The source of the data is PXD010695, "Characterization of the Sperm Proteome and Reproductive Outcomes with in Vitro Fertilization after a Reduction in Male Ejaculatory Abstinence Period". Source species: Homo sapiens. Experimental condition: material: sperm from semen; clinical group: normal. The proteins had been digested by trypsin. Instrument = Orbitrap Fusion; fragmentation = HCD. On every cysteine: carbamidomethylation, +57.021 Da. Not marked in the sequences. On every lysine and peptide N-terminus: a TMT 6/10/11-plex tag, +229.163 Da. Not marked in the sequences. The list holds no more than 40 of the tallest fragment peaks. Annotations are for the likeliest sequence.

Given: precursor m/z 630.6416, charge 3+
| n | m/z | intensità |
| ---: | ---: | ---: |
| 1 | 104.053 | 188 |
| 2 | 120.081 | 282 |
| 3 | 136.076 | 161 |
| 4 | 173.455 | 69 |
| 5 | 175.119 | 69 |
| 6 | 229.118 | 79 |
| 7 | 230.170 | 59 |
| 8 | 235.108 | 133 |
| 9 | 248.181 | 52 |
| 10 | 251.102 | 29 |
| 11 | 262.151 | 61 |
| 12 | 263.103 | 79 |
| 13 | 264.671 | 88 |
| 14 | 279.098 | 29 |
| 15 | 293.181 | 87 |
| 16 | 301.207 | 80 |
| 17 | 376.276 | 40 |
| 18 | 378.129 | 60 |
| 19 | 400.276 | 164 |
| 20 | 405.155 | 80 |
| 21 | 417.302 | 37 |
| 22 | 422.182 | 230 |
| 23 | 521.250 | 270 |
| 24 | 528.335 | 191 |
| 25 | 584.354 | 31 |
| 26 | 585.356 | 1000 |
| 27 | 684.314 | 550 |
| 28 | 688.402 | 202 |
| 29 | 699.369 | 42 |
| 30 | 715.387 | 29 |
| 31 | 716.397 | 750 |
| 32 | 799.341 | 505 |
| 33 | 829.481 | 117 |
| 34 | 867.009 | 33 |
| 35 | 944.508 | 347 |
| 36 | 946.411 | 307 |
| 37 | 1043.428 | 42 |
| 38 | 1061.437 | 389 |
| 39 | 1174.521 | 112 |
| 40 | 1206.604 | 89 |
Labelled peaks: {"175.119": "y1", "262.151": "y2", "422.182": "y3", "521.250": "y4", "684.314": "y5", "799.341": "y6", "946.411": "y7", "1061.437": "y8", "1174.521": "y9", "301.207": "b1", "400.276": "b2", "528.335": "b3", "585.356": "b4", "716.397": "b5", "829.481": "b6", "944.508": "b7", "1206.604": "b9", "405.155": "y3-17", "1043.428": "y8-18", "699.369": "b5-17", "688.402": "a5", "229.118": "int. LD", "235.108": "int. DF-28", "251.102": "int. DY-28", "263.103": "int. DF", "279.098": "int. DY", "378.129": "int. DFD", "104.053": "imm M", "120.081": "imm F", "136.076": "imm Y", "230.170": "whole tag"}
Rank 1: AVQGMLDFDYVCSR - 99%
PTMs: only the fixed ones
Formula: C79[13C]4H129N20[15N]O25S2
Calculated mass: 1888.9014 Da
Mass error: +0.8 ppm
Intensity explained: 94%
Bonds covered: 13 of 13
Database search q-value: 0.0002
Source protein: ATP-citrate synthase (ACLY, P53396)
Precursor neutral mass: 1888.903 Da